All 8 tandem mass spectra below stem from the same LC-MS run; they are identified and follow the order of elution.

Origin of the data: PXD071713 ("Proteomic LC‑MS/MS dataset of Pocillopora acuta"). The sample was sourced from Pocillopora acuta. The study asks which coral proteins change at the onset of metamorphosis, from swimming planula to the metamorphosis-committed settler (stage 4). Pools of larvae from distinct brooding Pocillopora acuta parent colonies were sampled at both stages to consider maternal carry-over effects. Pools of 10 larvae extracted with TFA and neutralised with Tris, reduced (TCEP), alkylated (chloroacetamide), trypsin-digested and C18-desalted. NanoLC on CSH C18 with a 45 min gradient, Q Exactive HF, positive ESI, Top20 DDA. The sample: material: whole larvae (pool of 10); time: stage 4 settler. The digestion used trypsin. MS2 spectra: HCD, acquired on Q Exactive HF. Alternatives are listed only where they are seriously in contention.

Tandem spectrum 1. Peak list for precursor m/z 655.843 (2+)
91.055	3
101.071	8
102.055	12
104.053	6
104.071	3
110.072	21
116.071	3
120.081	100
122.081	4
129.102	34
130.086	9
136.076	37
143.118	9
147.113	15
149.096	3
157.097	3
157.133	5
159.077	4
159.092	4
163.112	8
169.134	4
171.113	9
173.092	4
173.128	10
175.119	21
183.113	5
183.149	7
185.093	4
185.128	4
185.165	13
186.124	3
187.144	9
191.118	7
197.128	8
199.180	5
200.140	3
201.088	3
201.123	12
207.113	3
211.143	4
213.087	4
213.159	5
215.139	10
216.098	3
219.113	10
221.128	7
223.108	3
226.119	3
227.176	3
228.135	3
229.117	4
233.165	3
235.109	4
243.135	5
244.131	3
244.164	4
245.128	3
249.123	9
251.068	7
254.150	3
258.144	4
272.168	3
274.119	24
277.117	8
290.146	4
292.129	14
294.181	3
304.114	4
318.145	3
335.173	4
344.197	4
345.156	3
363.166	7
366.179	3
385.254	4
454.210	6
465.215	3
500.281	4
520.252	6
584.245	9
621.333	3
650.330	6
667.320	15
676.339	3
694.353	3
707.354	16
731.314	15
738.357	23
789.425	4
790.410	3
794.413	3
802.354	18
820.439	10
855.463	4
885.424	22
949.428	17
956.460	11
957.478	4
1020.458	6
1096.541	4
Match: LTFEIGPVC[+57.0215]FK
Certainty: near certain
Assigned peaks: 120.081 is imm(F); 129.102 is y1-18; 707.354 is y6; 147.113 is y1; 102.055 is imm(E); 820.439 is y7; 215.139 is b2; 187.144 is a2; 130.086 is y1-17; 197.128 is b2-18; 454.210 is y3; 650.330 is y5; 344.197 is b3-18; 1096.541 is y9; 294.181 is y2; 254.150 is internal-GPV

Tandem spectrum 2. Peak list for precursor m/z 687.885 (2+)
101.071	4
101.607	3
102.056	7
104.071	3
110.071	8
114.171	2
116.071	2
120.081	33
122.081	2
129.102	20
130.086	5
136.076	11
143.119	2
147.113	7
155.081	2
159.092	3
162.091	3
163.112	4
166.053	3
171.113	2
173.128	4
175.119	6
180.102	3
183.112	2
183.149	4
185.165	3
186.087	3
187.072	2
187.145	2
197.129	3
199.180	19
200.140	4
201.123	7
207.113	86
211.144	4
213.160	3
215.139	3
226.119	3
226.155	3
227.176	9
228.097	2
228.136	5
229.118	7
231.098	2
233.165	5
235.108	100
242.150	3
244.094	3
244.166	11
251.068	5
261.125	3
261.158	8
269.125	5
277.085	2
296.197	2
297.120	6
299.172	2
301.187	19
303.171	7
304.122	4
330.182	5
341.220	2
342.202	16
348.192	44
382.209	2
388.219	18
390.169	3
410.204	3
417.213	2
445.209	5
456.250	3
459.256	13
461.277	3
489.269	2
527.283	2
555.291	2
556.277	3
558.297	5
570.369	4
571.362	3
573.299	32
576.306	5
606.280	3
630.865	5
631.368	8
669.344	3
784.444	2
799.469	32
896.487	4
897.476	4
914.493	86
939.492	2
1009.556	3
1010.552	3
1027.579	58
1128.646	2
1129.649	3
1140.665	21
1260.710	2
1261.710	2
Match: SFLLDLLNASGPK
Certainty: near certain
Assigned peaks: 235.108 is b2; 207.113 is a2; 914.493 is y9; 1027.579 is y10; 348.192 is b3; 120.081 is imm(F); 573.299 is y6; 799.469 is y8; 1140.665 is y11; 129.102 is y1-18; 199.180 is internal-LL-28; 301.187 is y3; 388.219 is y4; 342.202 is internal-LLD; 459.256 is y5; 244.166 is y2; 227.176 is internal-LL; 261.158 is internal-FL; 147.113 is y1; 201.123 is internal-LD-28; 229.118 is internal-LD; 558.297 is b5-18; 576.306 is b5; 130.086 is y1-17; 330.182 is b3-18; 233.165 is internal-FL-28; 228.136 is internal-LN; 897.476 is y9-17; 896.487 is y9-18; 200.140 is internal-LN-28; 556.277 is y6-17; 186.087 is internal-NA; 1010.552 is y10-17; 226.155 is y2-18; 461.277 is b4; 155.081 is internal-GP; 489.269 is internal-FLLD; 299.172 is internal-LNA; 555.291 is y6-18; 341.220 is internal-LLN

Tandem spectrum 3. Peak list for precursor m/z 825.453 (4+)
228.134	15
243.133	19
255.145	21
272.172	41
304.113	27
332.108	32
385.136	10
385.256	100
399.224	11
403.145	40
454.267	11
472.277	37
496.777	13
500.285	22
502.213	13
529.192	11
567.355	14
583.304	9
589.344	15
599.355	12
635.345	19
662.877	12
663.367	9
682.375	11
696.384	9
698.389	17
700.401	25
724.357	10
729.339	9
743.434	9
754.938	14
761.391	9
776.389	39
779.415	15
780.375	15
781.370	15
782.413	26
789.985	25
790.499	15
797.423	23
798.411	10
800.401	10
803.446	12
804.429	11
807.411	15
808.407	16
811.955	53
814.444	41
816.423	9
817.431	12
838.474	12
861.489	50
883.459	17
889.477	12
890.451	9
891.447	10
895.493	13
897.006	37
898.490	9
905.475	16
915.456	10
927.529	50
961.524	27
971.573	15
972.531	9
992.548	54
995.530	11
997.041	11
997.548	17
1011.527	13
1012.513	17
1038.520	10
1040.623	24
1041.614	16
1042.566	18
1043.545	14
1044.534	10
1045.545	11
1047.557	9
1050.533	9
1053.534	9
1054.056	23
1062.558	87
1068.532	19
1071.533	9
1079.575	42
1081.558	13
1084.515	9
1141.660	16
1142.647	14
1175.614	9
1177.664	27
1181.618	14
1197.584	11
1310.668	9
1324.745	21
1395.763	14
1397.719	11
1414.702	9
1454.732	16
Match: LGKPFSILDGLKPVLPSDDNISPLFYPVEK
Certainty: very likely
Assigned peaks: 1062.558 is y29^3+; 992.548 is y8; 1079.575 is y9; 272.172 is b5^2+; 472.277 is y4; 782.413 is y6; 789.985 is b15^2+; 1054.056 is b20^2+; 635.345 is y5; 997.548 is b19^2+ M+1; 1141.660 is b11; 971.573 is b9; 895.493 is y7; 496.777 is y8^2+; 454.267 is y4-18; 399.224 is internal-ILDG; 997.041 is b19^2+; 529.192 is internal-PSDDN; 1045.545 is b20-17^2+; 743.434 is b7; 1175.614 is y10-17

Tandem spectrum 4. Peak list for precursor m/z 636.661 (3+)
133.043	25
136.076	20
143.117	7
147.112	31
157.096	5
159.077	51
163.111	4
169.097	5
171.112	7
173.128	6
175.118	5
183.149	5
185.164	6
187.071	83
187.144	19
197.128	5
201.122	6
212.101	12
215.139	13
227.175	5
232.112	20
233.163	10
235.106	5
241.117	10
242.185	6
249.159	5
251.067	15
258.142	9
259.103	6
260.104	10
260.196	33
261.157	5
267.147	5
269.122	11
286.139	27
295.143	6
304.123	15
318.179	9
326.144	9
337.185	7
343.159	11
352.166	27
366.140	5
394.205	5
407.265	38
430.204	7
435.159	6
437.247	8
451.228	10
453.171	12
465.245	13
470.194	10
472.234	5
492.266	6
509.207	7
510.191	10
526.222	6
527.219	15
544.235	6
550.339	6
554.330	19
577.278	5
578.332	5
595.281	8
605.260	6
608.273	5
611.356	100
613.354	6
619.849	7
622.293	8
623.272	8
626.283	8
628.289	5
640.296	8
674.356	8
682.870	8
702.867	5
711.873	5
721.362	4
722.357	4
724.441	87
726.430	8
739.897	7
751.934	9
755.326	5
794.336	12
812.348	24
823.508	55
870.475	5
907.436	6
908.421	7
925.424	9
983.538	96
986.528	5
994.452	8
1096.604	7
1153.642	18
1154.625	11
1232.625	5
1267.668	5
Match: DAVGSGGPNGLC[+57.0215]VLGFFLK
Certainty: near certain
Assigned peaks: 611.356 is y5; 983.538 is y8; 724.441 is y6; 187.071 is b2; 823.508 is y7; 159.077 is a2; 407.265 is y3; 260.196 is y2; 147.112 is y1; 352.166 is internal-GFF; 286.139 is b3; 133.043 is imm(C(cam)); 812.348 is b10; 232.112 is internal-C[+57.0215]V-28; 554.330 is y4; 1153.642 is y10; 465.245 is internal-LGFF; 212.101 is internal-PN; 794.336 is b10-18; 269.122 is internal-GPN; 343.159 is b4; 260.104 is internal-C[+57.0215]V; 233.163 is internal-FL-28; 318.179 is internal-LGF; 326.144 is internal-GGPN; 925.424 is b11; 258.142 is a3; 623.272 is b8-18; 674.356 is y12-17^2+; 682.870 is y12^2+; 143.117 is internal-AV-28; 739.897 is y14^2+; 1096.604 is y9; 171.112 is internal-AV; 908.421 is b11-17; 907.436 is b11-18; 295.143 is internal-FF; 526.222 is b7-18; 242.185 is y2-18; 492.266 is y8^2+; 259.103 is internal-GSGG; 544.235 is b7; 267.147 is internal-FF-28; 755.326 is b9; 157.096 is internal-VG; 1267.668 is y11; 261.157 is internal-FL; 702.867 is y13-17^2+

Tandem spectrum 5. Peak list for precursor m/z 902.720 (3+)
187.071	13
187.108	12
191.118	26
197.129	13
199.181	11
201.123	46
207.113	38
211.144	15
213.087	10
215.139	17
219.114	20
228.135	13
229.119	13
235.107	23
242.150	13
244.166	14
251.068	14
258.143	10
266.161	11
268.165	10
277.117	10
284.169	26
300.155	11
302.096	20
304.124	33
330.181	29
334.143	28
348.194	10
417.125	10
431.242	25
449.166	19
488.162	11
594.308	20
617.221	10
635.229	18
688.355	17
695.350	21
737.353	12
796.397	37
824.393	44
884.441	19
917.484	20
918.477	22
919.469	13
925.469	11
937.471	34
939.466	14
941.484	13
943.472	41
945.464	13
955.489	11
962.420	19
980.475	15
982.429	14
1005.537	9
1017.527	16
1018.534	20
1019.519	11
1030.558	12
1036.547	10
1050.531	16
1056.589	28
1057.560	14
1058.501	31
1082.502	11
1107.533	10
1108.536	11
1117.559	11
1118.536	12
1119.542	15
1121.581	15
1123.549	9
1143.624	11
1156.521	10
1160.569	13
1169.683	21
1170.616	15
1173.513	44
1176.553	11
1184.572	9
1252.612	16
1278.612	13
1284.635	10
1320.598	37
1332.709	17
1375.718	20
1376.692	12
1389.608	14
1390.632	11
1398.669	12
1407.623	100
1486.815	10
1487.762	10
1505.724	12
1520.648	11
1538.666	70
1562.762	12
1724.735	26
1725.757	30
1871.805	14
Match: LSFADDGEFWMSFDDFTTYFHK
Certainty: near certain
Assigned peaks: 1407.623 is y11; 1538.666 is y12; 201.123 is b2; 1173.513 is y9; 943.472 is y7; 1320.598 is y10; 796.397 is y6; 1058.501 is y8; 330.181 is b3-18; 334.143 is internal-FAD; 284.169 is y2; 1724.735 is y13; 431.242 is y3; 695.350 is y5; 594.308 is y4; 449.166 is internal-FADD; 982.429 is b9; 1871.805 is y14; 1389.608 is y11-18; 1520.648 is y12-18; 266.161 is y2-18; 925.469 is y7-18; 417.125 is internal-DDGE; 348.194 is b3

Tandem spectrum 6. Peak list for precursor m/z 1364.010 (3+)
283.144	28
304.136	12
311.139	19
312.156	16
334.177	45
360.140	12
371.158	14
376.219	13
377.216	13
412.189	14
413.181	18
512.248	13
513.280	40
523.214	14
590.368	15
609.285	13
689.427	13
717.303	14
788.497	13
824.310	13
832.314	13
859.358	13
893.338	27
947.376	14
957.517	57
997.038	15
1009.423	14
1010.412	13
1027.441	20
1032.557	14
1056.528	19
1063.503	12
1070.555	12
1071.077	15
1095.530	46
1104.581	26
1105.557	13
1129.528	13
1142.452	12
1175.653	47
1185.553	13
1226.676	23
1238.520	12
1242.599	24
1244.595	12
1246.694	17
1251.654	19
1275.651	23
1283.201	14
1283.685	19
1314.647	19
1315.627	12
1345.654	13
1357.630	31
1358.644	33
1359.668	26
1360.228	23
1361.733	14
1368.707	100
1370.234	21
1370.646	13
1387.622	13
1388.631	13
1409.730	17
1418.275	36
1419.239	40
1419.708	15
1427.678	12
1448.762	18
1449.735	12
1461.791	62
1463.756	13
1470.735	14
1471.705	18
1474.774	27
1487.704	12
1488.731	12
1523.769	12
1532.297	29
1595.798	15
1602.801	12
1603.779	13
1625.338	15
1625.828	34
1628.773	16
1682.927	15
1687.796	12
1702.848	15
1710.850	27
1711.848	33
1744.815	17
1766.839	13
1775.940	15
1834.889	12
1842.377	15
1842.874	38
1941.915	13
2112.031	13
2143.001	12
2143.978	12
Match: FYTEEGNWDLVGNNTPIFFIRDPIFFPSFIHTQK
Certainty: near certain
Assigned peaks: 1368.707 is y23^2+; 1461.791 is y12; 957.517 is y8; 1175.653 is y19^2+; 513.280 is y4; 1418.275 is y24^2+; 1625.828 is y27^2+ M+1; 1532.297 is y26^2+; 283.144 is a2; 1710.850 is y29^2+; 1474.774 is y25^2+; 1104.581 is y9; 1360.228 is y23-17^2+; 1251.654 is y10; 311.139 is b2; 1409.730 is y24-17^2+; 1625.338 is y27^2+; 997.038 is y16^2+; 412.189 is b3; 1283.201 is y21^2+; 523.214 is b4-18; 1009.423 is b8-18; 376.219 is y3; 824.310 is b7-17; 1238.520 is b10-17; 1523.769 is y26-17^2+; 1070.555 is y17^2+; 1142.452 is b9; 360.140 is internal-TEE
Probably co-isolated: SLGQNPTEAELQDM[+15.9949]INEVDADGNGTIDFPEFLTMMAR, charge 3, m/z 1362.62; its peaks: 609.285 is y5; 1095.530 is y9; 1242.599 is y10; 1357.630 is y11; 1628.773 is y14

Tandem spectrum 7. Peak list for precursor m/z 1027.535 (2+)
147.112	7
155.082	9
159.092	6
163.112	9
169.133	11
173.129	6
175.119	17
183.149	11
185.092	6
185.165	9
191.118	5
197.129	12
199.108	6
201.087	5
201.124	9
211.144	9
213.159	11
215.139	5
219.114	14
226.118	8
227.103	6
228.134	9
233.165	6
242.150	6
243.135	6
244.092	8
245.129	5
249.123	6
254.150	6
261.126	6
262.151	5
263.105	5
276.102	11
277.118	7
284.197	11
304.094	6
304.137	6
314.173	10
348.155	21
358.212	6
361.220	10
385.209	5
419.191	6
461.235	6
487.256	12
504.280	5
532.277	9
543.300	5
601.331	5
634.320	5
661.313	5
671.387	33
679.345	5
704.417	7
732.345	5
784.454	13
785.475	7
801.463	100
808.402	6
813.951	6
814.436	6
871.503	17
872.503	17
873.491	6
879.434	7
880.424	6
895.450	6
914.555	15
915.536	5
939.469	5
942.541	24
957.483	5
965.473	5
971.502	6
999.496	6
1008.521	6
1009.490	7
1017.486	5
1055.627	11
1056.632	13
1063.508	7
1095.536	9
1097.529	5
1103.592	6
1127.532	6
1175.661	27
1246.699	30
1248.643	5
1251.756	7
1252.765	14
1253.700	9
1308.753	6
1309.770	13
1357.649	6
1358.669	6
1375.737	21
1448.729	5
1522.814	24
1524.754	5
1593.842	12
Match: FAELAFEAFNLPPFVSVR
Certainty: very likely
Assigned peaks: 801.463 is y7; 1246.699 is y11; 1175.661 is y10; 1522.814 is y13; 1375.737 is y12; 348.155 is b3; 175.119 is y1; 914.555 is y8; 219.114 is b2; 1593.842 is y14; 361.220 is y3; 314.173 is internal-AEL; 532.277 is b5; 879.434 is b8; 704.417 is y6; 419.191 is internal-AFEA; 461.235 is b4; 808.402 is b7; 385.209 is internal-AELA; 191.118 is a2; 679.345 is b6; 504.280 is a5

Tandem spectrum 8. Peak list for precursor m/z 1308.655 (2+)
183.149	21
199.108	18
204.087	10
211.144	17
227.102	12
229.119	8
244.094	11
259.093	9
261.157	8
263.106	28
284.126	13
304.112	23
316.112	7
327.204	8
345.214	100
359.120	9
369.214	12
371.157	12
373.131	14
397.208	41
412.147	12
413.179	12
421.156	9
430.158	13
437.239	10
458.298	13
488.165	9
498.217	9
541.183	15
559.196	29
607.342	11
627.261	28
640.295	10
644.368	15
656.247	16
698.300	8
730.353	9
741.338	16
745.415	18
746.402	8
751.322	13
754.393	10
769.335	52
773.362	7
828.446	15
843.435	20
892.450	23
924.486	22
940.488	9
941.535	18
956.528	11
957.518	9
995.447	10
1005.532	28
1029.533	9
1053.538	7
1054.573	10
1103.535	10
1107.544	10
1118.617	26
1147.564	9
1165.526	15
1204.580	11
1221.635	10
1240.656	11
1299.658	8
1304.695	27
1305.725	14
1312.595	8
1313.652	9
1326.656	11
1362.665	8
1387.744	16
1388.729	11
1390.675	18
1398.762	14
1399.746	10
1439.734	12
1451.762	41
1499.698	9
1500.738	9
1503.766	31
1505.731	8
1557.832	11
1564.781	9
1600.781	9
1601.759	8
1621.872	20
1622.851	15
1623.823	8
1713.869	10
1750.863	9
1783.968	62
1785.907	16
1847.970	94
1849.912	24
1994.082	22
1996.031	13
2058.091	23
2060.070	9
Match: ADGGEEPLPEGIFWLLM[+15.9949]TGEIPTK
Certainty: near certain
Assigned peaks: 345.214 is y3; 1847.970 is y16; 1783.968 is y16-64; 769.335 is b8; 397.208 is internal-LPEG; 1451.762 is y12; 559.196 is b6; 1005.532 is y9; 1304.695 is y11; 1118.617 is y10; 2058.091 is y18; 892.450 is y8; 924.486 is y16^2+; 183.149 is internal-PL-28; 1621.872 is y14; 199.108 is internal-PT; 941.535 is y9-64; 745.415 is y7; 211.144 is internal-PL; 741.338 is a8; 656.247 is b7; 541.183 is b6-18; 644.368 is y6; 828.446 is y8-64; 1165.526 is b12; 751.322 is b8-18; 284.126 is internal-PEG; 458.298 is y4; 430.158 is b5; 227.102 is internal-EP; 412.147 is b5-18; 244.094 is b3; 607.342 is internal-PLPEGI; 995.447 is b10; 437.239 is internal-EPLP; 1029.533 is y18^2+; 359.120 is internal-DGGE; 730.353 is internal-PEGIFW; 259.093 is internal-EE; 327.204 is y3-18; 1299.658 is p-18^2+; 1312.595 is b13; 316.112 is internal-GEE